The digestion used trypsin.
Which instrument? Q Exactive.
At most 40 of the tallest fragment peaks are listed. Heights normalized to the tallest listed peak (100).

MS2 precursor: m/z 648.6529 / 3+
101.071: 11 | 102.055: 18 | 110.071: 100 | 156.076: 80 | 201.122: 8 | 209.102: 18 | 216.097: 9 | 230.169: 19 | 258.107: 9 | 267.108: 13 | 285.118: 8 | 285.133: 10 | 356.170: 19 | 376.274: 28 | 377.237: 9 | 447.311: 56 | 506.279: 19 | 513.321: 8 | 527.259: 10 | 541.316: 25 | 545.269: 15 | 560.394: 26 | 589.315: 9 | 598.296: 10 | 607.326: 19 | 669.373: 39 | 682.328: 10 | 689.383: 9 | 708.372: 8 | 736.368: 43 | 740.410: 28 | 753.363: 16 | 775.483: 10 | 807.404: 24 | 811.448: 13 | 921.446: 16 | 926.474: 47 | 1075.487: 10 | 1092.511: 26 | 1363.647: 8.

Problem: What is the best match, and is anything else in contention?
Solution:
* [+229.1629]-FETEANNGVAHFLEH, 0.99

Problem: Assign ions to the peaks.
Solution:
- imm(E), 102.06
- imm(H), 110.07
- y1, 156.08
- int(AH), 209.10
- tag ion, 230.17
- y2-H2O, 267.11
- y2, 285.12
- int(HF), 285.13
- int(AHF), 356.17
- b1, 377.24
- b2, 506.28
- y4-H2O, 527.26
- y4, 545.27
- b3-H2O, 589.32
- b3, 607.33
- y5, 682.33
- a4, 708.37
- b4, 736.37
- y6, 753.36
- b5, 807.40
- b6, 921.45
- b8-NH3, 1075.49
- b8, 1092.51

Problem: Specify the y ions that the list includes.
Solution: y1, y2, y4, y5 and y6.

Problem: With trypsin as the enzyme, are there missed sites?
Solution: Missed sites: 0.

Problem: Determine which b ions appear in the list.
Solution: b1, b2, b3, b4, b5, b6 and b8.